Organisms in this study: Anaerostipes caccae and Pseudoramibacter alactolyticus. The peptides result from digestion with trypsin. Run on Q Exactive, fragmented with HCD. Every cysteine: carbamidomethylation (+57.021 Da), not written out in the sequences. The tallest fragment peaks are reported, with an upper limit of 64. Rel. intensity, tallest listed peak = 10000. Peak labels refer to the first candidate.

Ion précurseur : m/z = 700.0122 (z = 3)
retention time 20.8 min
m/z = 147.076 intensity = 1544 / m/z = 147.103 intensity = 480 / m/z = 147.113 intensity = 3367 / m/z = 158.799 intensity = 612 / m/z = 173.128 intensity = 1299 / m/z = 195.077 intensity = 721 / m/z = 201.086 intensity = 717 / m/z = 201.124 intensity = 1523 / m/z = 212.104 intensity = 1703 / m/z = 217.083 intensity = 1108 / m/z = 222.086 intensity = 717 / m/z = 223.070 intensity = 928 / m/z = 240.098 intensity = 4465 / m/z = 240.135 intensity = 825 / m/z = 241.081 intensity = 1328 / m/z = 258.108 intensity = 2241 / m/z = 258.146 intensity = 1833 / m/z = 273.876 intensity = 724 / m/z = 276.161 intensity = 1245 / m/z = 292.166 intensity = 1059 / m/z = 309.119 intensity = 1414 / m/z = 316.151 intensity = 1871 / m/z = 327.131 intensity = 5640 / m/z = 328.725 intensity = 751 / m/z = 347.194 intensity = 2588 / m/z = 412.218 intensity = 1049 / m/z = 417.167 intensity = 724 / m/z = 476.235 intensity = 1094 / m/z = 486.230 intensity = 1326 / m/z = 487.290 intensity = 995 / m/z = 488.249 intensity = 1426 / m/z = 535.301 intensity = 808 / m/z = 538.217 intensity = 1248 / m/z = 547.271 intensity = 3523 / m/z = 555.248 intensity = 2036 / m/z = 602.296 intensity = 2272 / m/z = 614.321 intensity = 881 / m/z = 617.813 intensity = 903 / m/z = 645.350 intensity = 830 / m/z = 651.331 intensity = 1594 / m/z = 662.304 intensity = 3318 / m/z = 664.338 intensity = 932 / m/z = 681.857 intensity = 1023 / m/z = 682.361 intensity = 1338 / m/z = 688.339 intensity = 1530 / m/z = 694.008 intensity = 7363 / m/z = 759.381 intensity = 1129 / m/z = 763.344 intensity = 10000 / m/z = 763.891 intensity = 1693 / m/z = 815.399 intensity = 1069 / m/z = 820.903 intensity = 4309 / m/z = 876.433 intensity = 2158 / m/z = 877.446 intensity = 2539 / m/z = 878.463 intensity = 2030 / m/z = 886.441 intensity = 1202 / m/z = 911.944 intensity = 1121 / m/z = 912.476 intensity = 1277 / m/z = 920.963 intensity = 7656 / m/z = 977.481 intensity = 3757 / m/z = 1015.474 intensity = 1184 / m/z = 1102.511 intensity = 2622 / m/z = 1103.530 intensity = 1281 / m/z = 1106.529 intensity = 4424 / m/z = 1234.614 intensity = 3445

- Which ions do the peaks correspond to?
    147.113 y1 +K
  347.194 y3 +AE
  476.235 y4 +E
  547.271 y5 +A
  662.304 y6 +D
  763.344 y7 +T
  876.433 y8 +I
  977.481 y9 +T
  1106.529 y10 +E
  1234.614 y11 +K
  617.813 y11^2+
  681.857 y12^2+ +K
  820.903 y14^2+ +DY
  877.446 y15^2+ +L
  920.963 y16^2+ +S
  258.108 b2 +EQ
  911.944 b16^2+
  258.146 y2-H2O
  240.098 b2-H2O
  241.081 b2-NH3
  327.131 b3-H2O
  555.248 b5-H2O
  488.249 b8-NH3^2+
  1103.530 b9-H2O
  694.008 parent-H2O^3+
  173.128 int. SL-CO
  201.086 int. AE
  201.124 int. SL
  217.083 int. TD
  292.166 int. YK
  316.151 int. SLD
  487.290 int. KKET
  682.361 y12^2+ 13C

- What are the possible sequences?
  EQSLDYKKETITDAEAEK [99%]

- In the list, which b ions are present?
  b2 and b16.

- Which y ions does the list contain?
  y1, y3, y4, y5, y6, y7, y8, y9, y10, y11, y12, y14, y15 and y16.

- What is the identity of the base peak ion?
  What appears at m/z 763.344 is y7, namely the last 7 residues (TDAEAEK), charge 1+.

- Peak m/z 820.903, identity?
  m/z 820.903, ion y14^2+, the last 14 residues (DYKKETITDAEAEK), charge 2+.